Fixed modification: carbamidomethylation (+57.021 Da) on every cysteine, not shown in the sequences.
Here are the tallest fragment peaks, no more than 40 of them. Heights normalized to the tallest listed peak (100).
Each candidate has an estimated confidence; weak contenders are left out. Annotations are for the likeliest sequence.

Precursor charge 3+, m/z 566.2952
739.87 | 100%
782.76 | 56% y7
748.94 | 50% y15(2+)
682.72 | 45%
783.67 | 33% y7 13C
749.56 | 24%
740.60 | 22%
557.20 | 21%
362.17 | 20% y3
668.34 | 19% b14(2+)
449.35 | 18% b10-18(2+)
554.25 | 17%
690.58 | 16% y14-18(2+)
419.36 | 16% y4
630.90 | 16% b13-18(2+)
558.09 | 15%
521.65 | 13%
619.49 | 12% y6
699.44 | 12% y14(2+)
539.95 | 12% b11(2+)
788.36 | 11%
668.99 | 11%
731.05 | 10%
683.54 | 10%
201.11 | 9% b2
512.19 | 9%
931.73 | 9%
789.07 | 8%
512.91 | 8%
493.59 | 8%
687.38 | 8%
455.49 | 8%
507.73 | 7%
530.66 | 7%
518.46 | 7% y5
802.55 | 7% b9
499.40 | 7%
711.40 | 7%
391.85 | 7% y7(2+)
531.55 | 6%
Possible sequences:
1) SLVGDAGTTLYTVGSQK	99%
Monoisotopic mass: 1695.8679 Da | Explained intensity: 44% | Bond coverage: 8 of 16 | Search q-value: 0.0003 | Observed mass: 1695.864 Da | Order taken from the database: S1-L2, G4-T9, S15-K17

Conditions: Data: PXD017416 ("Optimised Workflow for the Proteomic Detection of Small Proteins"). In terms of species, the sample is from Bacillus subtilis subsp. subtilis str. 168. Conditions of this sample: strain: 168 trp+; material: cells; extract: trypsin digest; method: LTQ Orbitrap Elite, CID. The digestion used trypsin. Fragmented by CID. Fragment masses are of low resolution, good to about 0.5 m/z.